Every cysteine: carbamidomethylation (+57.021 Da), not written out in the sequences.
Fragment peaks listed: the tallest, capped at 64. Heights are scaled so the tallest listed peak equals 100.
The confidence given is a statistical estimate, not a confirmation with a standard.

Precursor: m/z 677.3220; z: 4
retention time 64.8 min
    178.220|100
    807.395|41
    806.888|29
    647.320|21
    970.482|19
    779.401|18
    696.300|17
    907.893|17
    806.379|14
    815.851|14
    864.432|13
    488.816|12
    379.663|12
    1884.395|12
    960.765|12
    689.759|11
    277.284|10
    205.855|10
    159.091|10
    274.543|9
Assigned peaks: 159.091: imm W | 647.320: y9(2+) | 696.300: b6 | 779.401: y5 | 864.432: y12(2+) | 907.893: b15(2+) | 970.482: y14(2+)
ID: KYTMGDAPDYDRSQWLNEK(gg)FK [75%]; or KYTMGDAPDYDRSQWLNEKFK(gg) [10%]

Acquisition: This sample is of Homo sapiens origin. Recorded for this sample: strain: HEK293T; material: cells; extract: K-ε-GG ubiquitin remnant peptide enrichment. The digesting enzyme was trypsin. The instrument in this experiment was Orbitrap Fusion Lumos; ions were fragmented by HCD.